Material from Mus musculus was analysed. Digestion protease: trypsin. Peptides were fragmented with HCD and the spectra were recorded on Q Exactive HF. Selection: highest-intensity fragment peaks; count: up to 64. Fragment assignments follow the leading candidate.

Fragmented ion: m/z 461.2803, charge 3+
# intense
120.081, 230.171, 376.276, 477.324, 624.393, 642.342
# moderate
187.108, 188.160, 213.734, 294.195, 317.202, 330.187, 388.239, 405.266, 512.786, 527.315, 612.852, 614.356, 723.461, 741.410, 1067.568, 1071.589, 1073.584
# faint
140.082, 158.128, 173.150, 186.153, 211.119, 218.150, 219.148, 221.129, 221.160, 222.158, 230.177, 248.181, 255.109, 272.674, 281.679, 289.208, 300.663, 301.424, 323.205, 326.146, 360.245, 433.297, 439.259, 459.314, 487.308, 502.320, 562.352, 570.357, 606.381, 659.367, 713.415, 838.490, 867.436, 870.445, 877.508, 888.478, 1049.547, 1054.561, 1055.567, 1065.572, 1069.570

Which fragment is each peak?
376.276,y(1) +K[+229.1629]
477.324,y(2) +T
624.393,y(3) +F
723.461,y(4) +V
838.490,y(5) +D
317.202,b(1) +[+229.1629]-S
388.239,b(2) +A
272.674,b(3)²⁺ +R
659.367,b(4) +D
330.187,b(4)²⁺
459.314,y(2)-H2O
606.381,y(3)-H2O
527.315,b(3)-NH3
642.342,b(4)-NH3
741.410,b(5)-NH3
888.478,b(6)-NH3
289.208,a(1)
360.245,a(2)
120.081,F immonium
230.171,whole tag

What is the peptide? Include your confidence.
[+229.1629]-SARDVFTK[+229.1629]
Confidence: 0.99
Alternatives: none found

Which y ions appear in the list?
y1, y2, y3, y4 and y5.

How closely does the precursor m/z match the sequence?
The mass error is +4.3 ppm, as the calculated m/z is 461.2783.

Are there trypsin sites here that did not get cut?
1, on the C-terminal side of R3.